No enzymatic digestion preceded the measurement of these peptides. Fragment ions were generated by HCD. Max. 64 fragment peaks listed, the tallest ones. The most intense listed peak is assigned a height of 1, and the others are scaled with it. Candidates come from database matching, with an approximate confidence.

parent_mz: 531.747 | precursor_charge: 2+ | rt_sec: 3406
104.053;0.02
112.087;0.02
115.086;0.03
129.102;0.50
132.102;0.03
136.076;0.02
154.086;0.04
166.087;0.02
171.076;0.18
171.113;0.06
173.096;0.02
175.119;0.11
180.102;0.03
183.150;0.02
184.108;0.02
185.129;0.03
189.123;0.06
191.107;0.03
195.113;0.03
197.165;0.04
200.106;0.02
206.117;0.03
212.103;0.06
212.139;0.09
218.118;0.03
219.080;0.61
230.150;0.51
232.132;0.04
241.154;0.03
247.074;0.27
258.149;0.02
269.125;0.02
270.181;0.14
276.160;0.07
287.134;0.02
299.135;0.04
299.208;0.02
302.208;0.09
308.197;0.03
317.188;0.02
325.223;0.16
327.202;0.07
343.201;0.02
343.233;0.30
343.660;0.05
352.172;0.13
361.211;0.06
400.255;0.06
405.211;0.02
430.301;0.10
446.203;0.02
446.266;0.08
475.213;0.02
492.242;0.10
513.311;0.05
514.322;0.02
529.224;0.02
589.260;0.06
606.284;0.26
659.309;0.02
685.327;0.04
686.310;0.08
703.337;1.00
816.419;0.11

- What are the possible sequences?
  DMLPNSTER [99%]

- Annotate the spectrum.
  * 175.119 = y1 +R
* 405.211 = y3 +TE
* 492.242 = y4 +S
* 606.284 = y5 +N
* 703.337 = y6 +P
* 352.172 = y6 2+
* 816.419 = y7 +L
* 247.074 = b2 +DM
* 287.134 = y2-NH3
* 475.213 = y4-NH3
* 589.260 = y5-NH3
* 685.327 = y6-H2O
* 686.310 = y6-NH3
* 343.660 = y6-NH3 2+
* 219.080 = a2
* 184.108 = internal PN-CO
* 212.103 = internal PN
* 299.135 = internal PNS
* 529.224 = internal PNSTE
* 104.053 = imm(M)
* 112.087 = imm(R-NH3)

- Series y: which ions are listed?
  y1, y3, y4, y5, y6 and y7.

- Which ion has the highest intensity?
  m/z 703.337 is identified as y6, representing the last 6 residues (PNSTER), charge 1+.